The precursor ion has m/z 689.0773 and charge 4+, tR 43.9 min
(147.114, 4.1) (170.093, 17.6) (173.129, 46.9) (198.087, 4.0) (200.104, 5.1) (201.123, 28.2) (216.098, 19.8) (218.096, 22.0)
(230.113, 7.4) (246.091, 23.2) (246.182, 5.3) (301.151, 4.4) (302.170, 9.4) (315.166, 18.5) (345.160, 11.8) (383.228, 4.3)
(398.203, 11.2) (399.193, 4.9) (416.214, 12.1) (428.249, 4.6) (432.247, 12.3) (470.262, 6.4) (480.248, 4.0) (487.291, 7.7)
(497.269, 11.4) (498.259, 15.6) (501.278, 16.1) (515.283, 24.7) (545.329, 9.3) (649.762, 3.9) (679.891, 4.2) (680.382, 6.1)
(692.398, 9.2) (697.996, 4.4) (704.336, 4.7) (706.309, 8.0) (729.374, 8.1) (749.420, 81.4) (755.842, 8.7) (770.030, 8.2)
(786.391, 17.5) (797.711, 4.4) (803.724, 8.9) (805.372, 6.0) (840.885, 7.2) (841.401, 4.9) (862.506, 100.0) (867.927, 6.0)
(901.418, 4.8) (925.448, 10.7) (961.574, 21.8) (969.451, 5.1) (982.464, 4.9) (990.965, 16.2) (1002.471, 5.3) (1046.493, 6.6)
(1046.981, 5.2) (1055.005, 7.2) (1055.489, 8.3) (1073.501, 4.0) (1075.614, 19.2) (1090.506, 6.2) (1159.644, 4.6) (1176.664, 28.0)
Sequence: NMVTGAAQMDGAILVVAATDGPMPQTR with a potassium ion in place of a proton (+37.956 Da) (unlocalised)
Certainty: 40%
Not ruled out: none in contention
Observed mass: 2752.280 Da
Peak annotations: int(GAA) = 200.104; a2 = 218.096; int(TGA) = 230.113; b2 = 246.091; int(TGAA) = 301.151; b3 = 345.160; y4 = 501.278; y6 = 729.374; y7 = 786.391; y8 = 901.418; y18++ = 925.448; y19-NH3++ = 982.464; y19++ = 990.965; y9 = 1002.471; y20-NH3++ = 1046.493; y20++ = 1055.005; y10-H2O = 1055.489; y10 = 1073.501; y21++ = 1090.506

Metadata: Organisms in this study: Cellulophaga lytica and Pseudosulfitobacter pseudonitzschiae. Conditions of this sample: material: cells from agar colonies; medium: RMAR agar (1.2% agar). The digesting enzyme was trypsin. Peptides were fragmented with HCD and the spectra were recorded on Orbitrap Exploris 480.